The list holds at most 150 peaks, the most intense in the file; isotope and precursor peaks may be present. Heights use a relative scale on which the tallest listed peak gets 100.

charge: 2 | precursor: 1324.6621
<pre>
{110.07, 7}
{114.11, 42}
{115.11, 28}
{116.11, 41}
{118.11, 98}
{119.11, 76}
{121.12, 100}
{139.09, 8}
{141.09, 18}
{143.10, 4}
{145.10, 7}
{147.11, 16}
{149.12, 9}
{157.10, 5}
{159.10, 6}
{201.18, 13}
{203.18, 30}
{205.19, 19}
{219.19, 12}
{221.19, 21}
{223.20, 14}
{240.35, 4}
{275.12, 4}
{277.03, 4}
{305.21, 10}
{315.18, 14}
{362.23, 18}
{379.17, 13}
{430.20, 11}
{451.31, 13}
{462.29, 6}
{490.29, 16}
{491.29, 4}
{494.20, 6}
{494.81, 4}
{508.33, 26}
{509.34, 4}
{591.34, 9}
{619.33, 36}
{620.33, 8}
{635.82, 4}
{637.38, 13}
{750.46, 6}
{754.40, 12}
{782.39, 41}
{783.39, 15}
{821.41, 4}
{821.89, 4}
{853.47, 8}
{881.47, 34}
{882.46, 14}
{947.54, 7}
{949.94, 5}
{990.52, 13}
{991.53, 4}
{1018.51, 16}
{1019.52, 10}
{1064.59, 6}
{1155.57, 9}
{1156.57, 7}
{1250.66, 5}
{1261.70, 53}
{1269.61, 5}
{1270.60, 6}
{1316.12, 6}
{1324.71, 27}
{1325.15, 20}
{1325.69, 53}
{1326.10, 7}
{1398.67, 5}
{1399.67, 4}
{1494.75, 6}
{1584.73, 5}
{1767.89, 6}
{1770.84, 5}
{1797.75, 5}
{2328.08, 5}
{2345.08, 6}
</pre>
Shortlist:
1. [+304.2054]-GQEYVHHNEWGEQLEGK[+304.2054] (confidence 0.99)
Elemental formula: C103[13C]14H174N32[15N]2O36 | Explained intensity: 63% | Bonds covered: 15 of 16 | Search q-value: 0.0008 | From protein: Acylamino-acid-releasing enzyme (C7M84_013419, A0A423SW39) | Location: 193-209
Annotated peaks:
mz,ion
110.07,Imm-H
114.11,tag reporter
115.11,tag reporter
116.11,tag reporter
118.11,tag reporter
119.11,tag reporter
121.12,tag reporter
275.12,internal-HH
362.23,b1
451.31,y1
462.29,a2
490.29,b2
491.29,b2 M+1
508.33,y2
591.34,a3
619.33,b3
620.33,b3 M+1
637.38,y3
750.46,y4
754.40,a4
782.39,b4
783.39,b4 M+1
853.47,a5
881.47,b5
882.46,b5 M+1
949.94,b13^2
990.52,y6-NH3
991.53,y6-NH3 M+1
1018.51,b6
1019.52,b6 M+1
1064.59,y7
1155.57,b7
1156.57,b7 M+1
1250.66,y8
1269.61,b8
1316.12,precursor-NH3^2
1398.67,b9
1399.67,b9 M+1
1584.73,b10
1767.89,y12
1770.84,b12

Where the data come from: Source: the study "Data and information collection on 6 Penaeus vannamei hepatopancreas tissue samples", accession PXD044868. Origin (species): Penaeus vannamei. Sample details: material: hepatopancreas; treatment: white spot syndrome virus infection; time: 12 h post infection. Enzymatic digestion was performed using trypsin. Instrument for these spectra: Q Exactive HF.